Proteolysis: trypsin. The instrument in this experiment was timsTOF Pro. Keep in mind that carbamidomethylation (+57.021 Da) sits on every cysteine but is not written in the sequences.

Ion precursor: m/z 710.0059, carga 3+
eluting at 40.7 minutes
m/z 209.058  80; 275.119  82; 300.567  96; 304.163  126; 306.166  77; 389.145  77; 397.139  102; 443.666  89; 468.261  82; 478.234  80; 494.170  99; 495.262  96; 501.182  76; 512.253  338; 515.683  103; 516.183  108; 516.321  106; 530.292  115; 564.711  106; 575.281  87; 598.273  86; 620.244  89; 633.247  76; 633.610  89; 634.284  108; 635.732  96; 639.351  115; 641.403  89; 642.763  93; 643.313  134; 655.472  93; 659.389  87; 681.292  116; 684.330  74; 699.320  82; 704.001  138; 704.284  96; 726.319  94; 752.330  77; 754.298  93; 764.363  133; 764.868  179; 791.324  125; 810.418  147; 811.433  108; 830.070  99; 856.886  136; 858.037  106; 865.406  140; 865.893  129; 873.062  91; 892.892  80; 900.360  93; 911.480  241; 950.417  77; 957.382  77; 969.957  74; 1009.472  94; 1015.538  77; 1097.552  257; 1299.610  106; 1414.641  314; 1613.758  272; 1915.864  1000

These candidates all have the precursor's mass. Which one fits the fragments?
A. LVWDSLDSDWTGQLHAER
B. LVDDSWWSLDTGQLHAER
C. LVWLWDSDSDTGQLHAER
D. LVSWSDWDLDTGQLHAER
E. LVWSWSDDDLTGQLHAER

Candidate A. For the b and y ions, the match counts are 10 for A, 5 for B, 6 for C, 5 for D and 6 for E.

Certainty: confident, 99%
Marked peaks: 304.163 (y2), 389.145 (WDS internal), 512.253 (y4), 598.273 (y10-NH3^2), 699.320 (y12-NH3^2), 704.001 (precursor-H2O^3), 764.363 (y13^2), 764.868 (y13^2 iso1), 810.418 (y7), 856.886 (y15-NH3^2), 865.406 (y15^2), 911.480 (y8), 1097.552 (y9), 1299.610 (y11), 1414.641 (y12), 1915.864 (y16)